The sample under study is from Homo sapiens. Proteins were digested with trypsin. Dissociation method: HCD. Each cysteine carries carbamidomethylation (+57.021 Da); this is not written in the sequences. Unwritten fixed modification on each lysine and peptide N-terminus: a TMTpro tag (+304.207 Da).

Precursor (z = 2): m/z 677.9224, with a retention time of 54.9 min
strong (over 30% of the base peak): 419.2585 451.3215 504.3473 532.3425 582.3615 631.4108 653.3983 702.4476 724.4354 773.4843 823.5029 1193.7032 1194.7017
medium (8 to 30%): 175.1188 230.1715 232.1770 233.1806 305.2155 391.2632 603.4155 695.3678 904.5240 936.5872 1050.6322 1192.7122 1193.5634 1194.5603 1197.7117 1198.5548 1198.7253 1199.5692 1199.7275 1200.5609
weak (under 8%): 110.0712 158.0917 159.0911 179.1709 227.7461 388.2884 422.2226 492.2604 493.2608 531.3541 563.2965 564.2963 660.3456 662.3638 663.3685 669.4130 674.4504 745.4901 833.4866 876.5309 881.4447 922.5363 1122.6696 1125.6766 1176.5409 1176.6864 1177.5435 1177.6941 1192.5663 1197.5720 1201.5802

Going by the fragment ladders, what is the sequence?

The uncharged mass of the precursor at m/z 677.9224 (2+) is 1353.830 Da.

y-ion ladder, read starting at the C-terminus, from H2O plus a proton (19.018):
y1 451.3215: +432.3037 = K(+304.21)
y2 582.3615: +131.0400 = M
y3 653.3983: +71.0368 = A
y4 724.4354: +71.0371 = A
y5 823.5029: +99.0675 = V
y6 936.5872: +113.0843 = L/I
The gap from the last y ion to the whole peptide (MH+) is 418.25, which corresponds to N with the terminal +304.21

From the N-terminus, the b series, with one proton (1.007) as its origin:
b1 419.2585: +418.2512 = N with the terminal +304.21
b2 532.3425: +113.0840 = L/I
b3 631.4108: +99.0683 = V
b4 702.4476: +71.0368 = A
b5 773.4843: +71.0367 = A
b6 904.5240: +131.0397 = M
What is left from the last b ion to MH+ less water: 432.30 = K(+304.21)

The peptide in the match is NIVAAMK, at 1353.830 Da by calculation. Caveat: nothing in these steps tells L from I.

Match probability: 99%
Fragment matches:
451.32  y1
582.36  y2
653.40  y3
724.44  y4
823.50  y5
936.59  y6
419.26  b1
532.34  b2
631.41  b3
702.45  b4
773.48  b5
904.52  b6
391.26  a1
504.35  a2
603.42  a3
674.45  a4
745.49  a5
876.53  a6
669.41  precursor-NH3++
305.22  cleaved tag